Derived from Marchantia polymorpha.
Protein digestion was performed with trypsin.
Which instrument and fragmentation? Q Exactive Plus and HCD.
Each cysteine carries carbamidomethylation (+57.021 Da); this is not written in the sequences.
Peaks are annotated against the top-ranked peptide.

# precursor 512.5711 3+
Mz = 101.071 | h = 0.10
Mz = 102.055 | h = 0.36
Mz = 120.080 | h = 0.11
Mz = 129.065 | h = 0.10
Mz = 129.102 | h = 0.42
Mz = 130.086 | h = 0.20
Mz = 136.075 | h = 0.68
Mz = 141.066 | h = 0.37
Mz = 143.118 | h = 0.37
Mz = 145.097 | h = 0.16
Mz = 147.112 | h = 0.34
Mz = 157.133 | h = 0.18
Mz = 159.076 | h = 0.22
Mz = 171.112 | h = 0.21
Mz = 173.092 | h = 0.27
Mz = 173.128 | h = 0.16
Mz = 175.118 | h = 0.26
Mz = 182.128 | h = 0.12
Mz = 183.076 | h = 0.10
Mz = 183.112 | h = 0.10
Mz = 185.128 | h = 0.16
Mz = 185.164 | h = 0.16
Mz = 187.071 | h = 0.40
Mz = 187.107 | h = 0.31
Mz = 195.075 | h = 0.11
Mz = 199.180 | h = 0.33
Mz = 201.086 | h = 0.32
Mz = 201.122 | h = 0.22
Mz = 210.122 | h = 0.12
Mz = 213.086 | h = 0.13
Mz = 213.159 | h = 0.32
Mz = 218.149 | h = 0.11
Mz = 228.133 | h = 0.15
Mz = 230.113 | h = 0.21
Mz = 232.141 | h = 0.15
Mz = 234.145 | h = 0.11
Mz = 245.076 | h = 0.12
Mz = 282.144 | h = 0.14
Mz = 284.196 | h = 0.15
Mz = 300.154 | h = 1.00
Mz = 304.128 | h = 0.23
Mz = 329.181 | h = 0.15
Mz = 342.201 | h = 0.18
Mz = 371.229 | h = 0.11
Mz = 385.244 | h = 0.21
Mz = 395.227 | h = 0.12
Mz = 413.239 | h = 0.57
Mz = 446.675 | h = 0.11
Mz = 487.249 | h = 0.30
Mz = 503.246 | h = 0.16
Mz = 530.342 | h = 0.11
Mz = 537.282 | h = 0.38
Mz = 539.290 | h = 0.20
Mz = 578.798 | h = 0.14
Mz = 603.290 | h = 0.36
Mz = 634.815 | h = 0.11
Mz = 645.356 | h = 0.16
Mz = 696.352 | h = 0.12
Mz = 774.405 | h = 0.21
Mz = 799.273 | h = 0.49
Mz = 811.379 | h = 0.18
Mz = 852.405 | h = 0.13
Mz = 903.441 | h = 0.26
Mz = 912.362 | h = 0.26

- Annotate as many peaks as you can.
  102.055 E immonium
129.102 y1-18
130.086 y1-17
147.112 y1
159.076 a2
187.071 b2
530.342 y4
537.282 y9^2
645.356 y5
774.405 y6
903.441 y7

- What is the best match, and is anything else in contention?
  ADEM[Oxidation]GLEEDNIRK (confidence 99%)

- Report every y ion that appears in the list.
  y1, y4, y5, y6, y7 and y9.

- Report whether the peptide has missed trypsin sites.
  1 missed, following R12.